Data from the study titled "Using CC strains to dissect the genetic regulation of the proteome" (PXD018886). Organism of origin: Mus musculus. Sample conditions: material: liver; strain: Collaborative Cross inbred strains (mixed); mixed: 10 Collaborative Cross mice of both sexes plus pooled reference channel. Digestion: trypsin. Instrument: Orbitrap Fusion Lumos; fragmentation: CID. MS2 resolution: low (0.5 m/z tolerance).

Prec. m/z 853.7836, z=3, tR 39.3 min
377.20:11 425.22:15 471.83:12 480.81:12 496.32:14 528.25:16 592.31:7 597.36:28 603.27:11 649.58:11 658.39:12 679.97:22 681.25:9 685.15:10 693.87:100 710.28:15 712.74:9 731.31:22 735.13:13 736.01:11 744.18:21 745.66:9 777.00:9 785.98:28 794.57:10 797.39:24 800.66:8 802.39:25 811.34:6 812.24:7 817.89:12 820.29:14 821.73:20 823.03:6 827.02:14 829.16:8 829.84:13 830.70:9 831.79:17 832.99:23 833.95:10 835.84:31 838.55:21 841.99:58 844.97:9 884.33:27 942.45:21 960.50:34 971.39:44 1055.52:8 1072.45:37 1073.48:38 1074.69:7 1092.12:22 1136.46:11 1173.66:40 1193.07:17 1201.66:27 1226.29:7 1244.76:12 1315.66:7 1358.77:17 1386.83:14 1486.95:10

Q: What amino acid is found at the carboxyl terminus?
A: Residue: arginine (R).

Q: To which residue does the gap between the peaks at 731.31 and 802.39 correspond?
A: The distance between the peaks is 71.08, which fits the residue mass of alanine (A), 71.04.

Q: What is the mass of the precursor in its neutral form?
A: The neutral mass is 2558.329 Da, from (m/z − 1.00728) × 3.

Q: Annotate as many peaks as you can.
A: y(3) +HLR = 425.22, y(4) +A = 496.32, y(5) +T = 597.36, y(6) +L = 710.28, y(7) +S = 797.39, y(8) +S = 884.33, y(9) +S = 971.39, y(10) +T = 1072.45, y(11) +T = 1173.66, y(12) +A = 1244.76, y(13) +N = 1358.77, y(13)(2+) = 679.97, y(15)(2+) +LQ = 800.66, y(21)(2+) = 1092.12, b(1) +(tmt)-F = 377.20, b(3) +PE = 603.27, b(4) +Q = 731.31, b(5) +A = 802.39, b(7) +GT = 960.50, b(8) +L = 1073.48, b(9) +Q = 1201.66, b(10) +N = 1315.66, b(11) +A = 1386.83, b(11)(2+) = 693.87, b(14)(2+) +TTS = 838.55, b(20)(2+) = 1136.46, b(21)(2+) +L = 1193.07, y(16)-18(2+) = 841.99, b(7)-18 = 942.45, b(13)-18(2+) = 785.98, y(14)(2+) or b(12)(2+) = 744.18, b(8)-18 or y(10)-17 = 1055.52

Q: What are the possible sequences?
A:
* (tmt)-FPEQAGTLQNATTSSSLTAHLR (confidence 99%)

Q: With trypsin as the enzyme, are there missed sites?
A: No site was missed.

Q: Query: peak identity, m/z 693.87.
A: That's b(11)(2+) at m/z 693.87, in other words the first 11 residues (FPEQAGTLQNA), charge 2+.

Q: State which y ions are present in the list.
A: y3, y4, y5, y6, y7, y8, y9, y10, y11, y12, y13, y15 and y21.